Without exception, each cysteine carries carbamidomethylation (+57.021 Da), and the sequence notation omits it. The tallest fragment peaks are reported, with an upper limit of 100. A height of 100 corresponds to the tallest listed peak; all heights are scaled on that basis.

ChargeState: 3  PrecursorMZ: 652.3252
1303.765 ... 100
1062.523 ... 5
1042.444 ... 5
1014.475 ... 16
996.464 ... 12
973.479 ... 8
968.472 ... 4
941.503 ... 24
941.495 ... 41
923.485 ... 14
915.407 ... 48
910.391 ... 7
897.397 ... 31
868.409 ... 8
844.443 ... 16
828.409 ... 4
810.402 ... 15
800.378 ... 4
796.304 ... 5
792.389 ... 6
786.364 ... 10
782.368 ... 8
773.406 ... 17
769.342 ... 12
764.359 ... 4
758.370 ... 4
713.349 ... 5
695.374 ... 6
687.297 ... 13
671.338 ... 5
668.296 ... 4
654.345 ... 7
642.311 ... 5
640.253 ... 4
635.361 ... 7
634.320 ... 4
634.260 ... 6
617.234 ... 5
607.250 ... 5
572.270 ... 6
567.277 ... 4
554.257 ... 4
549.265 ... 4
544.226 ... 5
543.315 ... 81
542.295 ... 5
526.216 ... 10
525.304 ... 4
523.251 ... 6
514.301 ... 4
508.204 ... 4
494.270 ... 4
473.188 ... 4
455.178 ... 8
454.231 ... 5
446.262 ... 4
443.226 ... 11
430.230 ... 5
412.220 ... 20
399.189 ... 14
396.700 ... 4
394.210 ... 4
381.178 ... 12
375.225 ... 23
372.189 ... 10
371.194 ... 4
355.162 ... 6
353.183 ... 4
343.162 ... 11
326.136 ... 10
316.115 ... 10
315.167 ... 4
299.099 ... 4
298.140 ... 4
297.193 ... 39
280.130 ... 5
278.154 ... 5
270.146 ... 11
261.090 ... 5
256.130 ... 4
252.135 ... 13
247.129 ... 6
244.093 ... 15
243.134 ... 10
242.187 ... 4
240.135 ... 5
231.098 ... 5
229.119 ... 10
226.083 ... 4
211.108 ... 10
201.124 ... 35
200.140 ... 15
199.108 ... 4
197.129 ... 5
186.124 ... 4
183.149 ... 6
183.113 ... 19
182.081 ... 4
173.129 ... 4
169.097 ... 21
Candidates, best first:
#1 EVDEAKQDVPATEPAKDL: 99%
PTMs: none
Explained intensity: 54%
Bond coverage: 13 of 17
Protein: 26S proteasome non-ATPase regulatory subunit 3 (rpn-3, Q04908)
Protein's organism: Caenorhabditis elegans
Cleavage: one end was not made by the enzyme
Peak labels: y2 247.129, y3 375.225, y4 446.262, y5 543.315, y7 773.406, y8 844.443, y9 941.495, b2 229.119, b4 473.188, b5 544.226, b7 800.378, b8 915.407, b9 1014.475, b12++ 642.311, y5-H2O 525.304, y6-H2O 654.345, y9-H2O 923.485, b2-H2O 211.108, b3-H2O 326.136, b4-H2O 455.178, b5-H2O 526.216, b7-H2O 782.368, b8-H2O 897.397, b9-H2O 996.464, a2 201.124, PAT-H2O internal 252.135, PAT internal 270.146, EPA-H2O internal 280.130, PAK internal 297.193, EPA internal 298.140, AKD internal 315.167, DEA internal 316.115, QDV internal 343.162, KQD internal 372.189, PATE internal 399.189, PAKD internal 412.220, AKQD internal 443.226, PATEPA internal 567.277

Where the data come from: The specimen is from Caenorhabditis elegans. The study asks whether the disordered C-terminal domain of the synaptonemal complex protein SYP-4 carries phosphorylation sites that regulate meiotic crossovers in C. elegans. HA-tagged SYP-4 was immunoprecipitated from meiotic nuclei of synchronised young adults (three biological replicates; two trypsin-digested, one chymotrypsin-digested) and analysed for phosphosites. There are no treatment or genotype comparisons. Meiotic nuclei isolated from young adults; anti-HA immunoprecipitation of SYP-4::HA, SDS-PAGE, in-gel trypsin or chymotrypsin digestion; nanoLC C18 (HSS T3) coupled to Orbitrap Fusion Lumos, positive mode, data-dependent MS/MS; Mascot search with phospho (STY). Recorded for this sample: strain: syp-4::ha(ie29); gfp::cosa-1(meIs8); genotype: HA-tagged SYP-4, GFP-tagged COSA-1; material: meiotic nuclei from germline; time: young adult (48 hours after L1); medium: peptone-enriched nematode growth medium with E. coli OP50; treatment: bait: anti-HA antibody (SYP-4::HA); extract: anti-HA immunoprecipitation, in-gel digestion. The enzyme used for digestion was chymotrypsin.